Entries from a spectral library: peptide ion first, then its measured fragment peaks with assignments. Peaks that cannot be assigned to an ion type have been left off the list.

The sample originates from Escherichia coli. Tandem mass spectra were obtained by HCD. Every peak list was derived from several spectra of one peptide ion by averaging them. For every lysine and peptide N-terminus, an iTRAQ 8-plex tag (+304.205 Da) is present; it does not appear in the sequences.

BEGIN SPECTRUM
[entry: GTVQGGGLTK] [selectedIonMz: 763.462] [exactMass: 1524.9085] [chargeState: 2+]
Ion m/z | I(rel) % | label
305.210 | 72 | whole tag
362.231 | 89 | b1
435.283 | 31 | a2
451.315 | 100 | y1
463.280 | 73 | b2
534.354 | 30 | a3
552.365 | 35 | y2
562.348 | 55 | b3
836.514 | 48 | y6
861.472 | 38 | b7
946.556 | 27 | y7-H2O
974.553 | 42 | b8
END SPECTRUM
Posterior probability: 99%

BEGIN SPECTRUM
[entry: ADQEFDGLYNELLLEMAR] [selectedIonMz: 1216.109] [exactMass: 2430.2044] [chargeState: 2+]
Ion m/z | I(rel) % | label
136.076 | 11 | imm Y
175.120 | 32 | y1
244.095 | 8 | internal-DQ
305.212 | 12 | whole tag
376.249 | 57 | b1
377.200 | 24 | y3
491.276 | 100 | b2
506.240 | 10 | y4
619.331 | 29 | b3
720.378 | 8 | a4
732.412 | 8 | y6
748.379 | 25 | b4
845.495 | 13 | y7
895.444 | 8 | b5
1010.475 | 34 | b6
1067.492 | 11 | b7
1088.584 | 11 | y9
1180.579 | 11 | b8
1207.609 | 9 | parent-NH3++
1251.641 | 15 | y10
1421.754 | 57 | y12
1536.782 | 10 | y13
1537.794 | 11 | y13 M+1
1683.841 | 13 | y14
1684.848 | 18 | y14 M+1
1812.884 | 11 | b13
1923.945 | 10 | y16-NH3
1940.966 | 14 | y16
2055.995 | 11 | y17
END SPECTRUM
Posterior probability: 99%

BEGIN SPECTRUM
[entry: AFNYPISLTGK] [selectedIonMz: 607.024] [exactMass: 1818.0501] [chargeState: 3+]
Ion m/z | I(rel) % | label
136.077 | 100 | imm Y
305.213 | 25 | whole tag
376.250 | 36 | b1
451.320 | 39 | y1
508.343 | 29 | y2
609.389 | 24 | y3
637.365 | 61 | b3
772.434 | 17 | a4
800.429 | 45 | b4
END SPECTRUM
Posterior probability: 99%

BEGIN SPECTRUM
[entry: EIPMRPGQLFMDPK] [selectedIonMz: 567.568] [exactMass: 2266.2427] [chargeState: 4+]
Ion m/z | I(rel) % | label
101.072 | 7 | imm Q
104.054 | 34 | imm M
274.689 | 85 | y2++
283.142 | 8 | internal-PGQ
305.211 | 19 | whole tag
434.255 | 68 | b1
451.319 | 76 | y1
547.340 | 26 | b2
548.373 | 100 | y2
607.340 | 79 | b8++
663.394 | 10 | y3
663.883 | 47 | b9++
667.339 | 8 | internal-PMRPGQ
737.418 | 20 | b10++
END SPECTRUM
Posterior probability: 99%